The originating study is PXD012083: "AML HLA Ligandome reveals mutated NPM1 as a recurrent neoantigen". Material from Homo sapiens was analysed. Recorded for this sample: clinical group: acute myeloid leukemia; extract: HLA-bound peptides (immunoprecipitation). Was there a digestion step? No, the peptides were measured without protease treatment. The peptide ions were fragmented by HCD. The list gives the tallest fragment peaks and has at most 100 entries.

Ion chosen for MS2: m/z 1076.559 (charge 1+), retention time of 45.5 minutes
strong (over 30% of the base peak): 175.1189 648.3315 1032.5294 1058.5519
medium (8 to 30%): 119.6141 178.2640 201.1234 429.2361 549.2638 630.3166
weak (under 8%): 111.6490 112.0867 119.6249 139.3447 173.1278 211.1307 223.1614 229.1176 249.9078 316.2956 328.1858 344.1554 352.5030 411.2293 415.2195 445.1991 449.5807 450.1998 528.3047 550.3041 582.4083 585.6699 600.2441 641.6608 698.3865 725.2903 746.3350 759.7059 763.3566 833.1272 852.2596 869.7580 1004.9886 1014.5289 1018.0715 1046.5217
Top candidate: TVIDVSTADR
P(correct): 99%
Next best: n/a
Modified residues: none | Calculated monoisotopic mass: 1075.5510 Da | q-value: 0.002 | Protein match: Gem-associated protein 4 (GEMIN4, P57678) | Position in protein: 460-469 | Precursor neutral mass: 1075.552 Da
Interpreted peaks:
immonium R-NH3	112.0867
a2	173.1278
y1	175.1189
b2	201.1234
ID internal	229.1176
VID internal	328.1858
IDVS internal	415.2195
b4	429.2361
b5	528.3047
y5	549.2638
y6-H2O	630.3166
y6	648.3315
y7-NH3	746.3350
y7	763.3566
prec-H2O	1058.5519